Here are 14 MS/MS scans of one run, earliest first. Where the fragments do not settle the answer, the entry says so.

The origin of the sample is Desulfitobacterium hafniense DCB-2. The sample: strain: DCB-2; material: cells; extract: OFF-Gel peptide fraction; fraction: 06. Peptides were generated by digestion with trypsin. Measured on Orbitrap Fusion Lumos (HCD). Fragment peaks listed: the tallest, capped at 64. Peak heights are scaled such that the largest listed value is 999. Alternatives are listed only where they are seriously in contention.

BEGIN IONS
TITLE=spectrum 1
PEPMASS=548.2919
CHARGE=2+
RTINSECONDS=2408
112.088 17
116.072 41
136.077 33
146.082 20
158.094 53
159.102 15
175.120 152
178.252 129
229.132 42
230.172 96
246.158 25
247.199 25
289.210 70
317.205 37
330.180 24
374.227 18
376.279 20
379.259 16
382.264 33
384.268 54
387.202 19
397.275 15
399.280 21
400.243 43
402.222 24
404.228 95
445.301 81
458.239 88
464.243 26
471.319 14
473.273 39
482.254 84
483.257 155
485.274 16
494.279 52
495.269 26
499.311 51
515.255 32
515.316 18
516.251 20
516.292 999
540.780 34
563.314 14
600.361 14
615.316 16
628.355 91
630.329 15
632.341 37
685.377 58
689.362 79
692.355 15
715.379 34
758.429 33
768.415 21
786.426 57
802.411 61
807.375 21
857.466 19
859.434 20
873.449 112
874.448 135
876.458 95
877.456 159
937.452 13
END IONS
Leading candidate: [TMT6plex]-SM[Oxidation]VEGTAR (prob. 0.99)
Assigned peaks:
m/z 112.088: immonium R-NH3
m/z 158.094: y1-NH3
m/z 175.120: y1
m/z 229.132: y2-NH3
m/z 230.172: intact tag
m/z 246.158: y2
m/z 289.210: a1
m/z 317.205: b1
m/z 330.180: y3-NH3
m/z 387.202: y4-NH3
m/z 400.243: b2-CH4SO
m/z 404.228: y4
m/z 464.243: b2
m/z 499.311: b3-CH4SO
m/z 516.251: y5-NH3
m/z 516.292: precursor-CH4SO^2
m/z 563.314: b3
m/z 615.316: y6-NH3
m/z 628.355: b4-CH4SO
m/z 632.341: y6
m/z 685.377: b5-CH4SO
m/z 692.355: b4
m/z 715.379: y7-CH4SO
m/z 786.426: b6-CH4SO
m/z 857.466: b7-CH4SO

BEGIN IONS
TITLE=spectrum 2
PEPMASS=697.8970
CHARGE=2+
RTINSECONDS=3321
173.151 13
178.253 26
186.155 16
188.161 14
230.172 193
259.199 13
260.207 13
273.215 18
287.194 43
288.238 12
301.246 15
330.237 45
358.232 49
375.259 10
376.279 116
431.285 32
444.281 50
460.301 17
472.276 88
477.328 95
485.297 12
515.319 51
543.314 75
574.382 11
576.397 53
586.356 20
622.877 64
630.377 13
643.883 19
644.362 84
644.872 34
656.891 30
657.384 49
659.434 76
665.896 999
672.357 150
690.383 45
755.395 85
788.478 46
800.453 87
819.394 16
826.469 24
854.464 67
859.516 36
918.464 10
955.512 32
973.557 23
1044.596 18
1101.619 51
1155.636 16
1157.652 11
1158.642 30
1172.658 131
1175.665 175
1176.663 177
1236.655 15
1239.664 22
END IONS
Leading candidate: [TMT6plex]-GANAEM[Oxidation]VTK[TMT6plex] (prob. 0.99)
Assigned peaks:
m/z 230.172: intact tag
m/z 259.199: a1
m/z 287.194: b1
m/z 330.237: a2
m/z 358.232: b2
m/z 376.279: y1
m/z 444.281: a3
m/z 460.301: y2-NH3
m/z 472.276: b3
m/z 477.328: y2
m/z 515.319: a4
m/z 543.314: b4
m/z 576.397: y3
m/z 644.362: a5
m/z 659.434: y4-CH4SO
m/z 665.896: precursor-CH4SO^2
m/z 672.357: b5
m/z 755.395: b6-CH4SO
m/z 788.478: y5-CH4SO
m/z 819.394: b6
m/z 854.464: b7-CH4SO
m/z 859.516: y6-CH4SO
m/z 918.464: b7
m/z 955.512: b8-CH4SO
m/z 973.557: y7-CH4SO
m/z 1044.596: y8-CH4SO

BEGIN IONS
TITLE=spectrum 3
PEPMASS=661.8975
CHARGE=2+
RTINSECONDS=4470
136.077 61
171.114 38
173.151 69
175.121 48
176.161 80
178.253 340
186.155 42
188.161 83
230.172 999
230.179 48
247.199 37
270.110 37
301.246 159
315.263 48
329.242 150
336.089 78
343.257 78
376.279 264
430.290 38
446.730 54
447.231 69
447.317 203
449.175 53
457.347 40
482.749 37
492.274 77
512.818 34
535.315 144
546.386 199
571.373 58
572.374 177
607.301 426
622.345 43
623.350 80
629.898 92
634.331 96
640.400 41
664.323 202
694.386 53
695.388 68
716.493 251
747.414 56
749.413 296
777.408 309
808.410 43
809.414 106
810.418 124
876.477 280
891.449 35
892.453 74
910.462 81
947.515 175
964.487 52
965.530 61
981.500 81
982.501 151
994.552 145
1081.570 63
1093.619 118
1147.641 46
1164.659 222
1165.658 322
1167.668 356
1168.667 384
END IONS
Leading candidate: [TMT6plex]-VM[Dioxidation]DGIVAK[TMT6plex] (prob. 0.90)
Assigned peaks:
m/z 230.172: intact tag
m/z 301.246: a1
m/z 329.242: b1
m/z 336.089: M[Dioxidation]DG internal
m/z 376.279: y1
m/z 430.290: y2-NH3
m/z 447.317: y2
m/z 449.175: M[Dioxidation]DGI internal
m/z 492.274: b2
m/z 546.386: y3
m/z 607.301: b3
m/z 664.323: b4
m/z 716.493: y5
m/z 749.413: a5
m/z 777.408: b5
m/z 876.477: b6
m/z 947.515: b7
m/z 994.552: y7

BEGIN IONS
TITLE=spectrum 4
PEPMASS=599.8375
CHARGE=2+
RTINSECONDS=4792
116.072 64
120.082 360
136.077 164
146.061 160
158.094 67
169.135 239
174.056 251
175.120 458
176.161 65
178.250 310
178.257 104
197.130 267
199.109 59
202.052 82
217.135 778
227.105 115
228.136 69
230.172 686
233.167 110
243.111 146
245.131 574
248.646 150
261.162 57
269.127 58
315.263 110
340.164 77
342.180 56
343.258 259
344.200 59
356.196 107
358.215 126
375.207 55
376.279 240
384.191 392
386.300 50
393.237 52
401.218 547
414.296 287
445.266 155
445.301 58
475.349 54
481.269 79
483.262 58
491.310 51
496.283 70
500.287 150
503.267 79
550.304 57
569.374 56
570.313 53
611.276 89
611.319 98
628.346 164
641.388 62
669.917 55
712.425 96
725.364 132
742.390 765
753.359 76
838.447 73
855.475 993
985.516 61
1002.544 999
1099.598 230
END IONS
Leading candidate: VPFLNQVPER (prob. 0.99)
Assigned peaks:
m/z 120.082: immonium F
m/z 158.094: y1-NH3
m/z 169.135: a2
m/z 175.120: y1
m/z 197.130: b2
m/z 199.109: PE-CO internal
m/z 217.135: PF-CO internal
m/z 227.105: PE internal
m/z 228.136: LN internal
m/z 233.167: FL-CO internal
m/z 243.111: NQ internal
m/z 245.131: PF internal
m/z 261.162: FL internal
m/z 342.180: NQV internal
m/z 344.200: b3
m/z 356.196: LNQ internal
m/z 358.215: PFL internal
m/z 375.207: FLN internal
m/z 384.191: y3-NH3
m/z 401.218: y3
m/z 483.262: y4-NH3
m/z 500.287: y4
m/z 503.267: FLNQ internal
m/z 550.304: y9^2
m/z 611.319: y5-NH3
m/z 628.346: y5
m/z 725.364: y6-NH3
m/z 742.390: y6
m/z 838.447: y7-NH3
m/z 855.475: y7
m/z 985.516: y8-NH3
m/z 1002.544: y8
m/z 1099.598: y9

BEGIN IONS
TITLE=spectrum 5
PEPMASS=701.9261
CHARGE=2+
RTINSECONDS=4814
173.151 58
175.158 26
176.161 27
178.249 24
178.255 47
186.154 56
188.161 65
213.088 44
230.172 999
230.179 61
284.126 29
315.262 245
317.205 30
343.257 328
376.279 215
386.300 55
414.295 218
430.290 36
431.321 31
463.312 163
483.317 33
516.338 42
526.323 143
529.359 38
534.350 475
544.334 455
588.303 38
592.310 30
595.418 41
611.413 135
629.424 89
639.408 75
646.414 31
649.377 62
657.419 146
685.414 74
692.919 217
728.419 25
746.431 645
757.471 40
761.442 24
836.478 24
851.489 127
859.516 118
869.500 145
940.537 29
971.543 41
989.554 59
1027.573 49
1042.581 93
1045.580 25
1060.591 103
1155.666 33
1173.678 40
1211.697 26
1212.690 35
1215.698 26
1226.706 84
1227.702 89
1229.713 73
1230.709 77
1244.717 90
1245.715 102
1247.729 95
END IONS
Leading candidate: unknown

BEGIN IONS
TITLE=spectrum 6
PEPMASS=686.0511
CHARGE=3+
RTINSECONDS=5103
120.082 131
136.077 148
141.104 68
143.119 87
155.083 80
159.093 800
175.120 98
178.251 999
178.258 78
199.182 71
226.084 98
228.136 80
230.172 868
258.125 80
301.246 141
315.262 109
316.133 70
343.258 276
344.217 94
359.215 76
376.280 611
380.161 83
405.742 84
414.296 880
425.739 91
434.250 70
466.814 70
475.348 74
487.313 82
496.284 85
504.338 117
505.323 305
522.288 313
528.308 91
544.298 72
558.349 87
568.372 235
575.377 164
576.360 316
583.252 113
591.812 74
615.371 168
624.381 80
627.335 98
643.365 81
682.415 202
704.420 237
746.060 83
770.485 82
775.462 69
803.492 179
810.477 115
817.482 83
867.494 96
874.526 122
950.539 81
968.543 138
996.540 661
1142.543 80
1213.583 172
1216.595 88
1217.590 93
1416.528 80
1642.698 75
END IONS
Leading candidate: [TMT6plex]-LAPGNQGEWAVQ[Deamidated]AQK[TMT6plex] (prob. 0.50) / [TMT6plex]-LAPGNQGEWAVQAQ[Deamidated]K[TMT6plex] (prob. 0.50)
Same sequence; the site is what is uncertain.
Assigned peaks, taking the likeliest candidate:
m/z 155.083: PG internal
m/z 159.093: immonium W
m/z 230.172: intact tag
m/z 258.125: WA internal
m/z 315.262: a1
m/z 316.133: EW internal
m/z 343.258: b1
m/z 376.280: y1
m/z 414.296: b2
m/z 487.313: y2-NH3
m/z 504.338: y2
m/z 558.349: y3-NH3
m/z 568.372: b4
m/z 575.377: y3
m/z 583.252: PGNQGE internal
m/z 682.415: b5
m/z 704.420: y4
m/z 803.492: y5
m/z 810.477: b6
m/z 867.494: b7
m/z 874.526: y6
m/z 968.543: a8
m/z 996.540: b8

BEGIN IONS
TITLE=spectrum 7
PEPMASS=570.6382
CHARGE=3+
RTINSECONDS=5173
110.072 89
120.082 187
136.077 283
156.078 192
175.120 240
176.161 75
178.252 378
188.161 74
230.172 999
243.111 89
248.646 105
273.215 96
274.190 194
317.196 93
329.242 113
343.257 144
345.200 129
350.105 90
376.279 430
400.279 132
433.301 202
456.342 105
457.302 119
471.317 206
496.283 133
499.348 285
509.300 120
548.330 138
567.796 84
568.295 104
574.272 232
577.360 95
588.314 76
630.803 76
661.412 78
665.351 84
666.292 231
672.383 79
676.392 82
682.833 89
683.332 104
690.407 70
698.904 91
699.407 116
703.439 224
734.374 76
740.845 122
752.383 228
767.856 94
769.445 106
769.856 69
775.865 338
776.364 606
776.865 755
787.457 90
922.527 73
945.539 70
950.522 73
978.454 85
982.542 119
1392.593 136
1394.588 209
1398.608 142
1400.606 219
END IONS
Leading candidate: [TMT6plex]-VAVFGAGNVAM[Dioxidation]DAAR (prob. 0.40)
Assigned peaks:
m/z 120.082: immonium F
m/z 175.120: y1
m/z 230.172: intact tag
m/z 317.196: y3
m/z 329.242: b1
m/z 400.279: b2
m/z 499.348: b3
m/z 666.292: y6
m/z 703.439: b5
m/z 945.539: b8

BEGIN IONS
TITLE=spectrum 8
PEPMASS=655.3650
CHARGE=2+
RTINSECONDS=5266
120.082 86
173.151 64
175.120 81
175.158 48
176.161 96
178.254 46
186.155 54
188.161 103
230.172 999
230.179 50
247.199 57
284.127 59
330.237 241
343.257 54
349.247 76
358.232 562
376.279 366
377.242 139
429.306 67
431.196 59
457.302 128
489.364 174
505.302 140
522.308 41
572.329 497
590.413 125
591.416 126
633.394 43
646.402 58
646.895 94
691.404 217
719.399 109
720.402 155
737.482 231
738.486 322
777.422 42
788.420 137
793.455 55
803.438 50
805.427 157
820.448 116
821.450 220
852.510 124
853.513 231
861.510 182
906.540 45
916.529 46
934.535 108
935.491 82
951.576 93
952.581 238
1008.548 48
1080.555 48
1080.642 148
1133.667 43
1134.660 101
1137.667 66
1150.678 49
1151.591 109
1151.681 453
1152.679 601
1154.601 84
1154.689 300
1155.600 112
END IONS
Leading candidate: [TMT6plex]-FQPGEFISR (prob. 0.60)
Assigned peaks:
m/z 120.082: immonium F
m/z 175.120: y1
m/z 230.172: intact tag
m/z 349.247: a1
m/z 377.242: b1
m/z 505.302: b2
m/z 522.308: y4
m/z 788.420: b5
m/z 805.427: y7
m/z 935.491: b6

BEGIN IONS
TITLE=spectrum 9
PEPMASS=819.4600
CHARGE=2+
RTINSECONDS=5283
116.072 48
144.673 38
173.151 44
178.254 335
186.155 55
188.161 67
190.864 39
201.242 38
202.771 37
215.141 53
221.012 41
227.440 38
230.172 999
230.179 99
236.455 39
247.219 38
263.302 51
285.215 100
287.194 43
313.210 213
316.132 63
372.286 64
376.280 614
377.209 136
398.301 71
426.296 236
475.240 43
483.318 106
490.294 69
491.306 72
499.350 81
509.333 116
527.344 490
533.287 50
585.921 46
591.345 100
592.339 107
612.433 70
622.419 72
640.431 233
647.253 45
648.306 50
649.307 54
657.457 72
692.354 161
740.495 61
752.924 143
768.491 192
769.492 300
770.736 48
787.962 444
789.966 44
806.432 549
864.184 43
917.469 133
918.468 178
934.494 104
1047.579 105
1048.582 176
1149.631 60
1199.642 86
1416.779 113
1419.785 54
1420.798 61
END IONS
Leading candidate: [TMT6plex]-M[Oxidation]LTIQPW[Dioxidation]DK[TMT6plex] (prob. 0.90)
Assigned peaks:
m/z 230.172: intact tag
m/z 376.280: y1
m/z 377.209: b1
m/z 426.296: b2-CH4SO
m/z 490.294: b2
m/z 491.306: y2
m/z 527.344: b3-CH4SO
m/z 591.345: b3
m/z 640.431: b4-CH4SO
m/z 692.354: y3-NH3
m/z 768.491: b5-CH4SO
m/z 806.432: y4
m/z 917.469: y5-NH3
m/z 934.494: y5
m/z 1047.579: y6

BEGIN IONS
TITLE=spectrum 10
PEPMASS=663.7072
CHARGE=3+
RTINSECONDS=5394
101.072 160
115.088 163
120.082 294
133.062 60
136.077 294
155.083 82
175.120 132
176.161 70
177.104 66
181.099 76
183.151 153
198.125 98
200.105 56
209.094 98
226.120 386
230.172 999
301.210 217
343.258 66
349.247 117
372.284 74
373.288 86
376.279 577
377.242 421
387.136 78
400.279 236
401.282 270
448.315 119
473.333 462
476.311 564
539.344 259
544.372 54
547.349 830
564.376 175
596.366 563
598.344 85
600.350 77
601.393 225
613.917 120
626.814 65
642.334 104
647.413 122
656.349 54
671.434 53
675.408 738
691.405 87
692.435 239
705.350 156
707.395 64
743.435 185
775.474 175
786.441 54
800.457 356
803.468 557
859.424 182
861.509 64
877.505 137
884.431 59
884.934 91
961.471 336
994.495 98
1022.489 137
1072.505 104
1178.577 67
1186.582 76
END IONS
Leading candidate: [TMT6plex]-LGC[Carbamidomethyl]EP[Oxidation]GYVGPIGAPK[TMT6plex] (prob. 0.25)
Assigned peaks:
m/z 136.077: immonium Y
m/z 230.172: intact tag
m/z 343.258: b1
m/z 372.284: a2
m/z 376.279: y1
m/z 400.279: b2
m/z 473.333: y2
m/z 544.372: y3
m/z 601.393: y4
m/z 859.424: b6
m/z 994.495: a7
m/z 1022.489: b7
m/z 1178.577: b9

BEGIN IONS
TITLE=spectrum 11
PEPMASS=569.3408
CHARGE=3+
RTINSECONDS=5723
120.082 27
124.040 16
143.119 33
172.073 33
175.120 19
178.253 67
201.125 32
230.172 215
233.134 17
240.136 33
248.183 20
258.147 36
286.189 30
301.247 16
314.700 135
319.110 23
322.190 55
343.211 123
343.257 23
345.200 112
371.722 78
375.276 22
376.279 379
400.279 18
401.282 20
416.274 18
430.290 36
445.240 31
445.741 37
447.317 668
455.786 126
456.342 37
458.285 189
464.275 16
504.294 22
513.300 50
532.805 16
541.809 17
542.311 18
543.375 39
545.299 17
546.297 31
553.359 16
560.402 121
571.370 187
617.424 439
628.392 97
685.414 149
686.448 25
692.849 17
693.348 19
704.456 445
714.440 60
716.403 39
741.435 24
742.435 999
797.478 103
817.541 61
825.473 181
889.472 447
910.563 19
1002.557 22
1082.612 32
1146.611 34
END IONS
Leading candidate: [TMT6plex]-DLLGGGM[Oxidation]ISGLAK[TMT6plex] (prob. 0.99)
Assigned peaks:
m/z 172.073: GGG internal
m/z 201.125: IS internal
m/z 230.172: intact tag
m/z 240.136: ISG-H2O internal
m/z 258.147: ISG internal
m/z 319.110: GGGM[Oxidation] internal
m/z 345.200: b1
m/z 376.279: y1
m/z 430.290: a2
m/z 447.317: y2
m/z 458.285: b2
m/z 543.375: a3
m/z 553.359: b3-H2O
m/z 560.402: y3
m/z 571.370: b3
m/z 617.424: y4
m/z 628.392: b4
m/z 685.414: b5
m/z 686.448: y5-H2O
m/z 704.456: y5
m/z 714.440: a6
m/z 742.435: b6
m/z 817.541: y6
m/z 825.473: b7-CH4SO
m/z 889.472: b7
m/z 1002.557: b8
m/z 1082.612: b10-CH4SO
m/z 1146.611: b10

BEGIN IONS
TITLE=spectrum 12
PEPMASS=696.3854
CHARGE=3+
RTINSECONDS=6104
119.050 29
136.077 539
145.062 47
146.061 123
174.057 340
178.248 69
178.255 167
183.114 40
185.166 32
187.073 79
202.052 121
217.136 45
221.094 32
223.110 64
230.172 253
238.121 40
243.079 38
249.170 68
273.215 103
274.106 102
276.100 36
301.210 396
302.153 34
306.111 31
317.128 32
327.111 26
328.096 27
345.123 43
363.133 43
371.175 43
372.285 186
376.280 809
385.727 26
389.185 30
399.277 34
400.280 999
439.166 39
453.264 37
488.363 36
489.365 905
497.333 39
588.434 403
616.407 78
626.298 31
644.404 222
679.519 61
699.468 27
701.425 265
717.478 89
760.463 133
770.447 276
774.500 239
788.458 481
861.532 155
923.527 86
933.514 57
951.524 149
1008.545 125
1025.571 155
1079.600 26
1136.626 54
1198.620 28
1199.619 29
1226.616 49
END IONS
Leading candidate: [TMT6plex]-AVPFGSYGW[Dioxidation]SGEVIK[TMT6plex] (prob. 0.90)
Assigned peaks:
m/z 136.077: immonium Y
m/z 145.062: GS internal
m/z 187.073: GE internal
m/z 221.094: YG internal
m/z 230.172: intact tag
m/z 273.215: a1
m/z 274.106: SGE internal
m/z 276.100: GW[Dioxidation] internal
m/z 301.210: b1
m/z 302.153: PFG internal
m/z 306.111: W[Dioxidation]S internal
m/z 345.123: GW[Dioxidation]S-H2O internal
m/z 363.133: GW[Dioxidation]S internal
m/z 372.285: a2
m/z 376.280: y1
m/z 389.185: PFGS internal
m/z 400.280: b2
m/z 439.166: YGW[Dioxidation] internal
m/z 489.365: y2
m/z 497.333: b3
m/z 588.434: y3
m/z 616.407: a4
m/z 644.404: b4
m/z 699.468: y4-H2O
m/z 701.425: b5
m/z 717.478: y4
m/z 760.463: a6
m/z 770.447: b6-H2O
m/z 774.500: y5
m/z 788.458: b6
m/z 861.532: y6
m/z 923.527: a7
m/z 933.514: b7-H2O
m/z 951.524: b7
m/z 1008.545: b8
m/z 1079.600: y7
m/z 1136.626: y8
m/z 1198.620: a9
m/z 1199.619: a9 isotope
m/z 1226.616: b9

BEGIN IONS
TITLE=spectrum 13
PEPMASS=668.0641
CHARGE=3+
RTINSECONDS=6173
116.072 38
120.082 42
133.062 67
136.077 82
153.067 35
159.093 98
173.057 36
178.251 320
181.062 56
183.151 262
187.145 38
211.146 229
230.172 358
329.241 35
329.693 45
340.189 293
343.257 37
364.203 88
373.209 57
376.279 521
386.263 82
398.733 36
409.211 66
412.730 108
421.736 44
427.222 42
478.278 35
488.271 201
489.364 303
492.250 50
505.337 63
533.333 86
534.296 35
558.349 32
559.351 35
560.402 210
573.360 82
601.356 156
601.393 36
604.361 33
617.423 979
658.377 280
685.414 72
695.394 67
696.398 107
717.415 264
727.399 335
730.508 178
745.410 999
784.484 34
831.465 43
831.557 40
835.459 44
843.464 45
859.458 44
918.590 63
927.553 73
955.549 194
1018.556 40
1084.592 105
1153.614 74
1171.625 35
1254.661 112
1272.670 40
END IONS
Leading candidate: [TMT6plex]-GSNLGSPLESTIGALK[TMT6plex] (prob. 0.99)
Assigned peaks:
m/z 183.151: PL-CO internal
m/z 211.146: PL internal
m/z 230.172: intact tag
m/z 340.189: PLE internal
m/z 376.279: y1
m/z 427.222: SPLE internal
m/z 488.271: b3
m/z 489.364: y2
m/z 560.402: y3
m/z 573.360: a4
m/z 601.356: b4
m/z 617.423: y4
m/z 658.377: b5
m/z 717.415: a6
m/z 727.399: b6-H2O
m/z 730.508: y5
m/z 745.410: b6
m/z 831.557: y6
m/z 918.590: y7
m/z 927.553: a8
m/z 955.549: b8
m/z 1084.592: b9
m/z 1153.614: b10-H2O
m/z 1171.625: b10
m/z 1254.661: b11-H2O
m/z 1272.670: b11

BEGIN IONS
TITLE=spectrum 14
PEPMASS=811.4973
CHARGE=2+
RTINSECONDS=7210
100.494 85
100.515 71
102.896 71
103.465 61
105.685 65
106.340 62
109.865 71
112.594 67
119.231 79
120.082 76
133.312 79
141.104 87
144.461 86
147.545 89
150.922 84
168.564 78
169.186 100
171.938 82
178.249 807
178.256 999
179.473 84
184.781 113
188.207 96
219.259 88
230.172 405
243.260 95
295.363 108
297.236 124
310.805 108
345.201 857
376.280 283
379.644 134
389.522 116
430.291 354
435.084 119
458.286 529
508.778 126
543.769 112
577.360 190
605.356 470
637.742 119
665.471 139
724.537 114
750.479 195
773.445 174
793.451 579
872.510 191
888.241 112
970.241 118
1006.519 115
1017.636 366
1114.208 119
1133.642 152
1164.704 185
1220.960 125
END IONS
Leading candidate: [TMT6plex]-DIFPAVAW[Trp->Kynurenin]LK[TMT6plex] (prob. 0.90)
Assigned peaks:
m/z 120.082: immonium F
m/z 230.172: intact tag
m/z 345.201: b1
m/z 376.280: y1
m/z 430.291: a2
m/z 458.286: b2
m/z 577.360: a3
m/z 605.356: b3
m/z 750.479: y4
m/z 773.445: b5
m/z 872.510: b6
m/z 1017.636: y7
m/z 1164.704: y8